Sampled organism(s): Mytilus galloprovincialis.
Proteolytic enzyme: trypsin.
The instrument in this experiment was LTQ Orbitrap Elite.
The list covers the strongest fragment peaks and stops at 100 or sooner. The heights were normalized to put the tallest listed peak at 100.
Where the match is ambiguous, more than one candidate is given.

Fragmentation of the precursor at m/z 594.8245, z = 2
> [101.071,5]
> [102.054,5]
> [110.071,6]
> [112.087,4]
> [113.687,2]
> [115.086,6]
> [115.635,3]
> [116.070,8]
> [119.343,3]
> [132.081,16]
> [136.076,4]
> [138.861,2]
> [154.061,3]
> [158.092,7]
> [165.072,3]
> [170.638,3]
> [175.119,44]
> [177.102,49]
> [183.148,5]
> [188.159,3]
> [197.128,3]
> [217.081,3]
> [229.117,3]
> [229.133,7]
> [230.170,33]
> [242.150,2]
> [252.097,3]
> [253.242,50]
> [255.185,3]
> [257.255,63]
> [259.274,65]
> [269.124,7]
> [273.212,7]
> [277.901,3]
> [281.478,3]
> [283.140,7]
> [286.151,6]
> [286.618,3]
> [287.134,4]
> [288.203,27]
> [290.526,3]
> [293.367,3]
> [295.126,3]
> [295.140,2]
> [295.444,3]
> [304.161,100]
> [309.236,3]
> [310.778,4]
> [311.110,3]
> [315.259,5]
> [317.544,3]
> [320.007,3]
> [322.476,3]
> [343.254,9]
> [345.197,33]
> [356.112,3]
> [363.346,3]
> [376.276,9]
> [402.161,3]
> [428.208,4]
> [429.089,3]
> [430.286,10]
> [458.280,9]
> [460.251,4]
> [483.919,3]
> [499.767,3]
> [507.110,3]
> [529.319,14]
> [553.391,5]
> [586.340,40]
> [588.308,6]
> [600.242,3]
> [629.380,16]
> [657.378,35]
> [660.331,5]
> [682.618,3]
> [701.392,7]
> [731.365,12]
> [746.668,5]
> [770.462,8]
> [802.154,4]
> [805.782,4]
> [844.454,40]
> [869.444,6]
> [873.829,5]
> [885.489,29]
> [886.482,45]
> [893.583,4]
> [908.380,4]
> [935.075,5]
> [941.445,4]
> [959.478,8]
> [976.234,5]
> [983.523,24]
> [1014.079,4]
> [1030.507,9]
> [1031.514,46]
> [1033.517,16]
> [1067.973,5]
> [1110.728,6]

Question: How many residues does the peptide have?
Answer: 9 amino acid residues.

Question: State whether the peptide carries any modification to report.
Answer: Yes. What should be reported: a TMT 6/10/11-plex tag on the N-terminus.

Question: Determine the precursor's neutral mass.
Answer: Result 1187.634 Da; calc: (m/z − 1.00728) × 2.

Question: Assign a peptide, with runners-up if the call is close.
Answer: [TMT6plex]-DLAGALDER - almost certain, 99%

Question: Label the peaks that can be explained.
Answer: 102.054 = imm(E), 112.087 = imm(R-NH3), 158.092 = y(1)-NH3, 175.119 = y(1), 230.170 = cleaved tag, 242.150 = internal LAG, 286.151 = y(2)-H2O, 287.134 = y(2)-NH3, 304.161 = y(2), 345.197 = b(1), 402.161 = y(3)-NH3, 430.286 = a(2), 458.280 = b(2), 529.319 = b(3), 586.340 = b(4), 629.380 = a(5), 657.378 = b(5), 660.331 = y(6), 731.365 = y(7), 770.462 = b(6), 844.454 = y(8), 885.489 = b(7)